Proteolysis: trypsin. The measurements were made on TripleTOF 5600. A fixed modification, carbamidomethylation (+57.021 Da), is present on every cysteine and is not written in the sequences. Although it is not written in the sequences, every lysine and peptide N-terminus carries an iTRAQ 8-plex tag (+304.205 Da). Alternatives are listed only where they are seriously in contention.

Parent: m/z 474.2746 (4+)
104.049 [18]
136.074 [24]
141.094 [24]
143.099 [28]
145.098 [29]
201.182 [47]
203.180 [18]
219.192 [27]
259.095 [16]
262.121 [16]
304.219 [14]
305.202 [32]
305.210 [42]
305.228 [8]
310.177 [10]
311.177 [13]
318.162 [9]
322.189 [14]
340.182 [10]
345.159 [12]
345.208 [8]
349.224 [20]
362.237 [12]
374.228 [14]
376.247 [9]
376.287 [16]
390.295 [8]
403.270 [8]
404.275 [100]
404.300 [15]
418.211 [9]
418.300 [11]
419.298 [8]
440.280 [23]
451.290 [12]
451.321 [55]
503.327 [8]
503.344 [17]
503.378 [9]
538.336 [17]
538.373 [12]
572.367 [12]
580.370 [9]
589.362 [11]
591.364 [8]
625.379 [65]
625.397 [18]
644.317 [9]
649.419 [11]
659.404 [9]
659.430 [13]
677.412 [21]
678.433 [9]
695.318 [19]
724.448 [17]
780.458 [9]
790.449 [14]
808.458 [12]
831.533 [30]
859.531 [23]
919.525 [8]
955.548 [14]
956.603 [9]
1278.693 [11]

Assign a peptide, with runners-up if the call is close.
VVSSMFNTVSSK (confidence 99%)

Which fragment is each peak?
404.275 b1, 625.379 y3, 451.321 y1, 305.210 cleaved tag, 677.412 b4, 724.448 y4, 503.344 b2, 376.287 a1, 790.449 b5-H2O, 572.367 b3-H2O, 808.458 b5, 649.419 a4, 780.458 a5, 659.404 b4-H2O

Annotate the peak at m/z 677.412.
The annotation at m/z 677.412 is b4, which stands for the first 4 residues (VVSS), charge 1+.

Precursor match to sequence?
theoretical_mz=474.2696; error=+10.6 ppm.

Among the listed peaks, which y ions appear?
y1, y3 and y4.

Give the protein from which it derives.
UDP-glucose 6-dehydrogenase (Ahy_A04g017558, A0A445DBF2), residues 324 to 335 (not unique: other genes encoding it, 2).